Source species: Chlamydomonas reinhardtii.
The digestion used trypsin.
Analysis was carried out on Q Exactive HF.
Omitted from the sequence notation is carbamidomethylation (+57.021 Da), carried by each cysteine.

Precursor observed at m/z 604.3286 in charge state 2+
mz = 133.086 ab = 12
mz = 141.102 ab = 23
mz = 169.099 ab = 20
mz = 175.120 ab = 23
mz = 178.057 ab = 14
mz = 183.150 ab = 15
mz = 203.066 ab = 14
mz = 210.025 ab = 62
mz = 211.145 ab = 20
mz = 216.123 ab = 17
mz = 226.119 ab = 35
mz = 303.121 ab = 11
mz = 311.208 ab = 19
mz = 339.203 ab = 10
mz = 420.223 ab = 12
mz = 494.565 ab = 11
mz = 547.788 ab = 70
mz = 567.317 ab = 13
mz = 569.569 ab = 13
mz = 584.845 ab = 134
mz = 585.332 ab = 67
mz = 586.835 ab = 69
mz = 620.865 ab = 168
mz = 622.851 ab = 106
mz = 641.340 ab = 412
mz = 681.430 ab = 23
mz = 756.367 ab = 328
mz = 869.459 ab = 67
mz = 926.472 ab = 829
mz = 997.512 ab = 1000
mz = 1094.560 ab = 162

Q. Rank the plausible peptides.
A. LPAGLDGFYVR 0.99

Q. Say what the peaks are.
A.
997.512,y9
926.472,y8
641.340,y5
756.367,y6
1094.560,y10
547.788,y10^2
869.459,y7
226.119,internal-PAG
141.102,internal-PA-28
175.120,y1
169.099,internal-PA
211.145,b2
311.208,a4
183.150,a2
567.317,b6
420.223,y3-17
339.203,b4

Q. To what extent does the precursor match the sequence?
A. Theory gives m/z 604.3271; the error is then +2.4 ppm.

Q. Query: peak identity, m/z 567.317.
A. The ion b6 gives the peak at m/z 567.317; it corresponds to the first 6 residues (LPAGLD), charge 1+.

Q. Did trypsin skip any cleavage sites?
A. The peptide contains none.